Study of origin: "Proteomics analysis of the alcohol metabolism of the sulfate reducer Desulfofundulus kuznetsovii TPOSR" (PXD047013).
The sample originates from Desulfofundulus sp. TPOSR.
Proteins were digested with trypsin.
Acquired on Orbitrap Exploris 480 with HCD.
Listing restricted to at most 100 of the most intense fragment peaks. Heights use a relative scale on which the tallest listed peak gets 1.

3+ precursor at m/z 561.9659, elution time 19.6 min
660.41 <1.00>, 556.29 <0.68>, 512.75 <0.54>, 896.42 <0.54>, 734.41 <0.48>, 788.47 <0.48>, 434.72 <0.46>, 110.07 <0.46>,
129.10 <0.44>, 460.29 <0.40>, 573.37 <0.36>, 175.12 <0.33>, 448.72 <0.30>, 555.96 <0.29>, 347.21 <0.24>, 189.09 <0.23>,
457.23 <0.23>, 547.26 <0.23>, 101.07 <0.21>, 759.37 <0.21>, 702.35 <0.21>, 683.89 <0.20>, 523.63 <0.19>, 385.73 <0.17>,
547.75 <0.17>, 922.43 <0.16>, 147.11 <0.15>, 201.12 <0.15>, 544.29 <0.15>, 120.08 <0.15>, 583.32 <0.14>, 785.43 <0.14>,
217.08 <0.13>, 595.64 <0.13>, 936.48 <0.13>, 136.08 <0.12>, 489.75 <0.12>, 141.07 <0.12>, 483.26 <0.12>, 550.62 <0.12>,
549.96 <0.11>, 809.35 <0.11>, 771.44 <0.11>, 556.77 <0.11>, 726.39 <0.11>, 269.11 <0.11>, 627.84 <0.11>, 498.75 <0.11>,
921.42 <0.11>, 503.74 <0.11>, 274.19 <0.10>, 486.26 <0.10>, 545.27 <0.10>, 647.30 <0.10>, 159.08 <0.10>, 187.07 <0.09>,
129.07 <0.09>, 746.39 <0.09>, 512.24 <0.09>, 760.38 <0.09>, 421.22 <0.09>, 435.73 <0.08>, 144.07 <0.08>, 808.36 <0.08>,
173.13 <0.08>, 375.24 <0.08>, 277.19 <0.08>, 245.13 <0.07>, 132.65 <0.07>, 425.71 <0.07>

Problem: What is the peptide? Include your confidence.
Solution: DTTLRDGHQSLLATR - near certain

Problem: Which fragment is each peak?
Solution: 175.12 y1 +R; 347.21 y3 +AT; 460.29 y4 +L; 573.37 y5 +L; 660.41 y6 +S; 788.47 y7 +Q; 683.89 y12(2+); 734.41 y13(2+) +T; 523.63 y14(3+) +T; 217.08 b2 +DT; 702.35 b6; 759.37 b7 +G; 896.42 b8 +H; 448.72 b8(2+); 512.75 b9(2+) +Q; 771.44 y7-17; 385.73 y7-18(2+); 483.26 y9-17(2+); 503.74 b9-18(2+); 547.26 b10-18(2+); 547.75 b10-17(2+); 746.39 b14-18(2+); 189.09 a2; 555.96 precursor-18(3+); 556.29 precursor-17(3+); 173.13 int(SL-28); 201.12 int(SL); 101.07 imm. Q; 110.07 imm. H